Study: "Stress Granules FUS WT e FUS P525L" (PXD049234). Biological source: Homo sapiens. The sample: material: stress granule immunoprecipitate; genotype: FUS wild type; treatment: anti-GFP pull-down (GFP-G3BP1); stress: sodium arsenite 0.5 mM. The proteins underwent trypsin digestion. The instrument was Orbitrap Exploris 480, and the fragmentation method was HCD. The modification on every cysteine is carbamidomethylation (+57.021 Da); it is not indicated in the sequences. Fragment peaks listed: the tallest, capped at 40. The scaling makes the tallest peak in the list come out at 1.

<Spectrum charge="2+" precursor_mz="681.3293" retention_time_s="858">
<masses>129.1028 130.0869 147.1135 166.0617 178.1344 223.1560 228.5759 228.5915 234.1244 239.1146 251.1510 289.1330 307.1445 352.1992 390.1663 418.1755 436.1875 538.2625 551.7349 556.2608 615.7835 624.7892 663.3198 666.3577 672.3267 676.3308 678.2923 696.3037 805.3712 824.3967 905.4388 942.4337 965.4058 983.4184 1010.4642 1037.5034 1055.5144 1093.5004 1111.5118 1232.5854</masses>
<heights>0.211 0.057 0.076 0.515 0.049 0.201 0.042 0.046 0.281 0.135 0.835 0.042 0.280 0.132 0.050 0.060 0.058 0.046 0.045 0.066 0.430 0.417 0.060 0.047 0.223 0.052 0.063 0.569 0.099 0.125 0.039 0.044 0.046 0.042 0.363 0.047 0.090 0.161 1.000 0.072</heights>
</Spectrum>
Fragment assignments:
- y1, 147.11
- y2, 307.14
- y3, 436.19
- y5, 696.30
- y6, 824.40
- y8, 1010.46
- y9, 1111.51
- y9^2, 556.26
- y10^2, 624.79
- b2, 251.15
- b3, 352.20
- b5, 538.26
- b6, 666.36
- b9, 1055.51
- y1-H2O, 129.10
- y1-NH3, 130.09
- y2-H2O, 289.13
- y3-H2O, 418.18
- y5-H2O, 678.29
- y9-H2O, 1093.50
- y10-H2O^2, 615.78
- b9-H2O, 1037.50
- a2, 223.16
- precursor-H2O^2, 672.33
- int(HT), 239.11
- int(PYE), 390.17
Top hit: IHTGEKPYECK 98%
Molecular formula: C59H92N16O19S
Residues whose order the peaks leave open: G4-E5, P7-Y8